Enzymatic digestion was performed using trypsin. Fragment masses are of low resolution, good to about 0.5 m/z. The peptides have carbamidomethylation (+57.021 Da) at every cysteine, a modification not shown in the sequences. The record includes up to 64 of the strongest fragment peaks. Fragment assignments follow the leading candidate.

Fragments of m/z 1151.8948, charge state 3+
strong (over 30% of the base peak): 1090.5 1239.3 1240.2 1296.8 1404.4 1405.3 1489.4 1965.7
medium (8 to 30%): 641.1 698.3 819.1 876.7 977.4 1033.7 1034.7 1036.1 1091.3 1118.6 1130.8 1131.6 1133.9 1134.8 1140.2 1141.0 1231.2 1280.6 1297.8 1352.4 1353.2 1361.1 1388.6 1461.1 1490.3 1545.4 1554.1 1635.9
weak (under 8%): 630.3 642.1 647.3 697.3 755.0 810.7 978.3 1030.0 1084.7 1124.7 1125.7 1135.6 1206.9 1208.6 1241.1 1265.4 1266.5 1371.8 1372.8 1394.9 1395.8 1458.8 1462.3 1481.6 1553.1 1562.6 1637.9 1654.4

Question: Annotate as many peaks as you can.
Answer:
1280.6,y11
641.1,y11^2
697.3,y12^2 +L
755.0,y13^2 +D
819.1,y14^2 +Q
876.7,y15^2 +D
1033.7,y18^2 +SNL
1133.9,y20^2 +SL
1239.3,y22^2 +PN
1296.8,y23^2 +D
1361.1,y24^2 +Q
1404.4,y25^2 +S
1461.1,y26^2 +L
1489.4,y27^2 +G
1036.1,y28^3 +Q
647.3,b6
977.4,b9 +SQD
1388.6,b13
1654.4,b30^2
1124.7,y20-18^2
630.3,b6-17
1090.5,y19^2 or y29^3
978.3,b9 iso1

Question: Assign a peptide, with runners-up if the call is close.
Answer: GQYQGLSQDPNSLSNLDQDLPNNM(ox)IHQVAIK [almost certain]